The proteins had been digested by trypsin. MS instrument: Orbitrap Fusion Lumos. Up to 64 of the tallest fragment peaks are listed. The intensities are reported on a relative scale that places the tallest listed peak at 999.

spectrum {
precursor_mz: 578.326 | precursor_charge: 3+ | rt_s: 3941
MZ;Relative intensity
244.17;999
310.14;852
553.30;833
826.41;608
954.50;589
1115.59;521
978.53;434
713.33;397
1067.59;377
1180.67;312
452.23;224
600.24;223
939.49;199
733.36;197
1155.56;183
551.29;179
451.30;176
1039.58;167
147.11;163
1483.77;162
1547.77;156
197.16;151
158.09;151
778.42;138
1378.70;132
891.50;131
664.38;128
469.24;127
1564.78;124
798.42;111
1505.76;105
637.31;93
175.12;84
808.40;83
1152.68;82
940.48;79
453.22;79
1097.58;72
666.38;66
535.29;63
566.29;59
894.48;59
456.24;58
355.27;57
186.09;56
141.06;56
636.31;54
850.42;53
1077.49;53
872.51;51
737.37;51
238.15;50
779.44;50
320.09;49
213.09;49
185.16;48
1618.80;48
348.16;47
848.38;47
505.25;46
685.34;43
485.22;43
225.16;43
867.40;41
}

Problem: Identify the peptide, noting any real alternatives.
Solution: KILPYSHDLIPPDPK - 0.99

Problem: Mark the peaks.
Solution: 147.11 y1; 225.16 b2-NH3; 244.17 y2; 310.14 int(PPD); 348.16 int(PYS); 355.27 b3; 456.24 y4; 469.24 b8-NH3^2+; 485.22 int(PYSH); 535.29 y5-H2O; 553.30 y5; 600.24 int(PYSHD); 666.38 y6; 713.33 int(PYSHDL); 954.50 b8; 1067.59 b9; 1180.67 b10; 1378.70 y12
Another precursor seems to contribute: NAGDM[Oxidation]IHSLNLVYNR, charge 3, m/z 578.28; its peaks: 175.12 y1; 186.09 b2; 452.23 y3; 551.29 y4; 664.38 y5; 778.42 y6; 891.50 y7; 978.53 y8; 1115.59 y9; 1547.77 y13; 1618.80 y14